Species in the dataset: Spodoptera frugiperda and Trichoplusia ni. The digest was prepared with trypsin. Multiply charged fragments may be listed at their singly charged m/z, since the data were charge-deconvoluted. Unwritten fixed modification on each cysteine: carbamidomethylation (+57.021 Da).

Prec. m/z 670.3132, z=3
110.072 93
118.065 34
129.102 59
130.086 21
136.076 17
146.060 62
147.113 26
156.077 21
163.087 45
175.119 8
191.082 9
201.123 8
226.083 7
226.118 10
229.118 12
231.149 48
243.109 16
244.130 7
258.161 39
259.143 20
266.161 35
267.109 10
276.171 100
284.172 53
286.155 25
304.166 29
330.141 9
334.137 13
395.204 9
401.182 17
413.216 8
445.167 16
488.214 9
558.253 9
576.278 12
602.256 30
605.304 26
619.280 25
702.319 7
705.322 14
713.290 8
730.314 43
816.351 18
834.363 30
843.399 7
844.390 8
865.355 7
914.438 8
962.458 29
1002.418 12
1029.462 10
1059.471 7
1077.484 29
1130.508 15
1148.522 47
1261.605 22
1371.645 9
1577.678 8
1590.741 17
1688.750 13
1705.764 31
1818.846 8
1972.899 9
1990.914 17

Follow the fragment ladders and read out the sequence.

Since the precursor at m/z 670.3132 has charge 3+, its neutral mass is 2007.918 Da.

The y series is read from the C-terminus and starts from water plus a proton (19.018):
y1 147.113: +128.095 = K
y2 284.172: +137.059 = H
y3 413.216: +129.044 = E
y4 576.278: +163.062 = Y
y5 705.322: +129.044 = E
y6 834.363: +129.041 = E
y7 962.458: +128.095 = K
y8 1077.484: +115.026 = D
y9 1148.522: +71.038 = A
y10 1261.605: +113.083 = L/I
y ion 1590.741: +329.136 = an unassigned stretch
y ion 1705.764: +115.023 = D
y ion 1818.846: +113.082 = L/I
Gap between the last y ion and the whole peptide (MH+): 190.08 = W(+3.99)

What the steps support is W[Trp->Kynurenin]LD{329.136}LADKEEYEHK; they leave the rest open. Each L may be isoleucine.

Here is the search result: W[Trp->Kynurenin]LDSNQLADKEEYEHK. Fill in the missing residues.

The gap of 329.136 is SNQ, calculated 329.134.
Its calculated mass is 2007.917 Da, and the precursor gives 2007.918.

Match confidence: highly likely, 90%
Interpreted peaks: 110.072 (immonium H), 129.102 (y1-H2O), 130.086 (y1-NH3), 136.076 (immonium Y), 147.113 (y1), 163.087 (a1), 201.123 (internal-LD-CO), 229.118 (internal-LD), 243.109 (internal-NQ), 244.130 (internal-DK), 266.161 (y2-H2O), 267.109 (internal-EH), 276.171 (a2), 284.172 (y2), 286.155 (b2-H2O), 304.166 (b2), 330.141 (internal-SNQ), 395.204 (y3-H2O), 401.182 (b3-H2O), 413.216 (y3), 445.167 (internal-DSNQ), 488.214 (b4-H2O), 576.278 (y4), 602.256 (b5-H2O), 705.322 (y5), 730.314 (b6-H2O), 816.351 (y6-H2O), 834.363 (y6), 843.399 (b7-H2O), 844.390 (b7-NH3), 914.438 (b8-H2O), 962.458 (y7), 1029.462 (b9-H2O), 1059.471 (y8-H2O), 1077.484 (y8), 1130.508 (y9-H2O), 1148.522 (y9), 1261.605 (y10), 1371.645 (y11-H2O), 1590.741 (y13), 1688.750 (y14-NH3), 1705.764 (y14), 1818.846 (y15)